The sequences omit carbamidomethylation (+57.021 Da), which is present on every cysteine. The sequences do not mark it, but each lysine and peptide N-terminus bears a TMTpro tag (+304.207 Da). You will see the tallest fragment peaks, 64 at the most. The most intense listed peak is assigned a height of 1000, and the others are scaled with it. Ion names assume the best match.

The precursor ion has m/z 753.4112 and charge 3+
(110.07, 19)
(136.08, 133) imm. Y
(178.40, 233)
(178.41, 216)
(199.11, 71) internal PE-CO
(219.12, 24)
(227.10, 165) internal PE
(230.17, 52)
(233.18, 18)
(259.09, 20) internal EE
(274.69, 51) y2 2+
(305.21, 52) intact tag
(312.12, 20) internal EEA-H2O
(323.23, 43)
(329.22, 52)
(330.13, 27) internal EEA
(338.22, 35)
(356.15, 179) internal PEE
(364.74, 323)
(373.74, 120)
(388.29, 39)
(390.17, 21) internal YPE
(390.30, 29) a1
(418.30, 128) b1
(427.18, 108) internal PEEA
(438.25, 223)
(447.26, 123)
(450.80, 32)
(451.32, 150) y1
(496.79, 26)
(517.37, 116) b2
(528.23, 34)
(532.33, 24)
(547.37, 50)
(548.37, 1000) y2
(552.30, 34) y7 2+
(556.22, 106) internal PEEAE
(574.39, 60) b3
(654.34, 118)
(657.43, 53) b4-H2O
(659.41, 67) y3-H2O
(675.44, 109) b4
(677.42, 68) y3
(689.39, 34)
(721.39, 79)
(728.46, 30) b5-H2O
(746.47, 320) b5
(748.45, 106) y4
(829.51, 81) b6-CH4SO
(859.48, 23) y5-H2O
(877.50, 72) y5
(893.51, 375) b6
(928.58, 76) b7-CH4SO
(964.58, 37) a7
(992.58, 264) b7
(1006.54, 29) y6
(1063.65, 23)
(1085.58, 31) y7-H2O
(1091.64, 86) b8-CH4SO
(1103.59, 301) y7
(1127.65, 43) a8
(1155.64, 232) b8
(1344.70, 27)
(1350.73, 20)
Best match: IVGTAM[Oxidation]VYPEEAEPK - 99%
Formula: C89[13C]14H166N18[15N]4O31S; Explained intensity: 71%; Backbone bonds with an ion: 14 of 14; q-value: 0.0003; From protein: DNA damage-binding protein 1 (DDB1, Q16531); Location: 830-844; Organism: Homo sapiens; Measured neutral mass: 2257.212 Da; Cleavage: one end was not made by the enzyme; Stretches of unproven order: none

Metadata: The sample analysed here came from Homo sapiens. Recorded for this sample: strain: HCT116; material: cell lysate; extract: soluble fraction after 48-58 °C heat gradient; multiplexed treatments: water control, O-acetyl-ADP-ribose, ADP-ribose, nicotinamide, NAD, AMP (1 mM each). Digestion protease: trypsin. Note that the data were acquired on Orbitrap Fusion Lumos with HCD fragmentation.